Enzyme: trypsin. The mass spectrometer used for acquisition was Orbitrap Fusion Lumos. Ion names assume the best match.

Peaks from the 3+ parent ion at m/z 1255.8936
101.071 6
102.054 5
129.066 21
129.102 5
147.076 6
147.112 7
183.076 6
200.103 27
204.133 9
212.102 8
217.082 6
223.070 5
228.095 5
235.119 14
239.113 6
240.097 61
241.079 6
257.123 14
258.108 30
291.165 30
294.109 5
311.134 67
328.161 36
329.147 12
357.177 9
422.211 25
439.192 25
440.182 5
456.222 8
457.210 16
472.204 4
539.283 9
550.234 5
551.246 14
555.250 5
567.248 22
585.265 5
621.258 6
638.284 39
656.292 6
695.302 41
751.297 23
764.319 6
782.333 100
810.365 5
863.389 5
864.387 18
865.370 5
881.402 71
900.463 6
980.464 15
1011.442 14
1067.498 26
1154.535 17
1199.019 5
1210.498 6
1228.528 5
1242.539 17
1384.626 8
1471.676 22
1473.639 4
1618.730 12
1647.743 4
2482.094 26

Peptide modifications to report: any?
None to report.

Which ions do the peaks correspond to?
782.333 (y8), 881.402 (y9), 311.134 (b3-H2O), 240.097 (b2-H2O), 695.302 (y7), 638.284 (y6), 328.161 (int QAQ), 258.108 (b2), 291.165 (y3), 200.103 (int QA), 1067.498 (y11), 2482.094 (y24), 422.211 (y4), 439.192 (b4-H2O), 1471.676 (y15), 567.248 (b5-H2O), 129.066 (int AG), 864.387 (y9-NH3), 1154.535 (y12), 457.210 (b4), 980.464 (y10), 551.246 (y5), 235.119 (int PH), 257.123 (int QQ), 329.147 (b3), 1618.730 (y16), 204.133 (y2), 357.177 (int AGLD), 1384.626 (y14), 456.222 (int QAQQ), 147.112 (y1), 101.071 (immonium Q), 764.319 (y8-H2O), 621.258 (y6-NH3), 217.082 (int ES), 656.292 (b6), 241.079 (b2-NH3), 585.265 (b5), 440.182 (b4-NH3), 129.102 (y1-H2O), 863.389 (y9-H2O), 102.054 (a1)

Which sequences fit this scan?
EQAQQAGLDDEVPHGQESDLFSETSSVVSGSEMSGK
Confidence in the match: 99%
Other candidates: nothing close

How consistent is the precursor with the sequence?
A theoretical m/z of 1255.8938 puts the error at -0.2 ppm.

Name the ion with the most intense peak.
m/z: 782.333 | Ion: y8 | Description: the last 8 residues (SGSEMSGK), charge 1+

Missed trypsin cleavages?
Missed sites: 0.